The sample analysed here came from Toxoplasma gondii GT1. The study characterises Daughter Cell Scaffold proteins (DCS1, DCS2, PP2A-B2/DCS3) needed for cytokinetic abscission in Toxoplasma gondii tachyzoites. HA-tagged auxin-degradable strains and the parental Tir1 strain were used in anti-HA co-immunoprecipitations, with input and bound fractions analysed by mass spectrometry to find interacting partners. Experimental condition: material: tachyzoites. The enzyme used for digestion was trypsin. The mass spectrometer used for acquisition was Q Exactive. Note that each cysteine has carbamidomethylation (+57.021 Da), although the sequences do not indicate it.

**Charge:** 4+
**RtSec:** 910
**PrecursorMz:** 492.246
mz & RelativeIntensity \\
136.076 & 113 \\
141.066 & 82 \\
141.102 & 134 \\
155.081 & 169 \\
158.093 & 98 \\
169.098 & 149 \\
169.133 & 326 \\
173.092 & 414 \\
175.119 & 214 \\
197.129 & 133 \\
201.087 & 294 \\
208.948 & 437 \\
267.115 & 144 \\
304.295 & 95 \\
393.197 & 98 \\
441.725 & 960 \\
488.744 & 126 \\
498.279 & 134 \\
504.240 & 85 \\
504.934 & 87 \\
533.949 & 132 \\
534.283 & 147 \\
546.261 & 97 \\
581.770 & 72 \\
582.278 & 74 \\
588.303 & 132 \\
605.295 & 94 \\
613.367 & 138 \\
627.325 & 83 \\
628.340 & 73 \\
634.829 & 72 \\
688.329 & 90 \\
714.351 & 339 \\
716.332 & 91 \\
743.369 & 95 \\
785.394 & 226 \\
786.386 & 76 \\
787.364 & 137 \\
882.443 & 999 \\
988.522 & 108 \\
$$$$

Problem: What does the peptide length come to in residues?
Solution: 19 residues long.

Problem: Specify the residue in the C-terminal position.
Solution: Arginine [R].

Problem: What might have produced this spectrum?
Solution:
#1 AEESGKNATPVPASEHVSR [very high]

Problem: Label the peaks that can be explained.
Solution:
| m/z | ion |
|---|---|
| 175.119 | y1 |
| 498.279 | y4 |
| 627.325 | y5 |
| 714.351 | y6 |
| 785.394 | y7 |
| 393.197 | y7^2 |
| 882.443 | y8 |
| 441.725 | y8^2 |
| 201.087 | b2 |
| 716.332 | b7 |
| 787.364 | b8 |
| 158.093 | y1-NH3 |
| 582.278 | b12-H2O^2 |
| 173.092 | a2 |
| 688.329 | a7 |
| 141.102 | internal PA-CO |
| 169.098 | internal PA |
| 169.133 | internal PV-CO |
| 197.129 | internal PV |